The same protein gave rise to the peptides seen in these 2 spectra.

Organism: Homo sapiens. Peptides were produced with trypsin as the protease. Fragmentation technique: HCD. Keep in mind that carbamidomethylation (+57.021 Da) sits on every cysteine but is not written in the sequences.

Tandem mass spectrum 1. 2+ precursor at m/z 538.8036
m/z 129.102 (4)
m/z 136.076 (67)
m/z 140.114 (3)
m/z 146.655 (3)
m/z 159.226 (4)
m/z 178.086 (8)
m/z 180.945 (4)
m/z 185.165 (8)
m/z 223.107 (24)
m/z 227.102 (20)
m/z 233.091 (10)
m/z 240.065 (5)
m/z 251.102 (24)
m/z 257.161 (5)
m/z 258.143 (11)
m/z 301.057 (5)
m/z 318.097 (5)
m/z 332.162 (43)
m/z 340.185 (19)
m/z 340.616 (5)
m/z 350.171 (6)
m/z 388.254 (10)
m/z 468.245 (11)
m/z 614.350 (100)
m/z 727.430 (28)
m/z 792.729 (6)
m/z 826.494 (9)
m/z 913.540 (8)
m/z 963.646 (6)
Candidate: YSVIPQ[Deamidated]IQK
Conf.: 0.99
Assigned peaks:
129.10: y1-H2O+
136.08: Y immonium
223.11: a2+
227.10: PQ[Deamidated] internal
233.09: b2-H2O+
251.10: b2+
257.16: y2-H2O+
258.14: y2-NH3+
332.16: b3-H2O+
340.19: IPQ[Deamidated] internal
350.17: b3+
388.25: y3+
468.25: PQ[Deamidated]IQ internal
614.35: y5+
727.43: y6+
826.49: y7+
913.54: y8+

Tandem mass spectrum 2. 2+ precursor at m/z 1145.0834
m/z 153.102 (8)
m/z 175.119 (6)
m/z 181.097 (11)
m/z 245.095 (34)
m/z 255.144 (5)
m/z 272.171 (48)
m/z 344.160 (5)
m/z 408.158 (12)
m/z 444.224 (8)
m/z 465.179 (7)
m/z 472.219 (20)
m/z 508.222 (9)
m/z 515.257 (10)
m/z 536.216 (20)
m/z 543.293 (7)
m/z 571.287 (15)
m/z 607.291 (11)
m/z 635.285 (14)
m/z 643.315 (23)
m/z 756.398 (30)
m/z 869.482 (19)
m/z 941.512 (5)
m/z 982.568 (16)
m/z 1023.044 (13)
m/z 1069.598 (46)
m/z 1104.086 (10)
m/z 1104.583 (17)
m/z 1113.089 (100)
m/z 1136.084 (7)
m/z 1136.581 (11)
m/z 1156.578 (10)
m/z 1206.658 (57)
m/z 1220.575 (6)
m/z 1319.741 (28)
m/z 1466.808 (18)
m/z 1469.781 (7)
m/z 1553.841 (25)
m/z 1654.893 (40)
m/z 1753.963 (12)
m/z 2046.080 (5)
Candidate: PM[Oxidation]YGAVTSFLHSLIIQNEPR
Conf.: 0.99
Assigned peaks:
175.12: y1+
181.10: b2-CH4SO+
245.10: b2+
255.14: y2-NH3+
272.17: y2+
344.16: b3-CH4SO+
408.16: b3+
465.18: b4+
472.22: b5-CH4SO+
508.22: a5+
515.26: y4+
536.22: b5+
571.29: b6-CH4SO+
607.29: a6+
635.29: b6+
643.32: y5+
756.40: y6+
869.48: y7+
941.51: y17++
982.57: y8+
1023.04: y18++
1069.60: y9+
1113.09: parent-CH4SO++
1136.08: parent-H2O++
1136.58: parent-NH3++
1156.58: b11-CH4SO+
1206.66: y10+
1220.58: b11+
1319.74: y11+
1466.81: y12+
1469.78: b14-CH4SO+
1553.84: y13+
1654.89: y14+
1753.96: y15+

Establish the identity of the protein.
F-box only protein 4 (FBXO4, Q9UKT5).

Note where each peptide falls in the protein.
PMYGAVTSFLHSLIIQNEPR (159-178), YSVIPQIQK (273-281).

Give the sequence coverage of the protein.
29 of 387 residues covered (7%).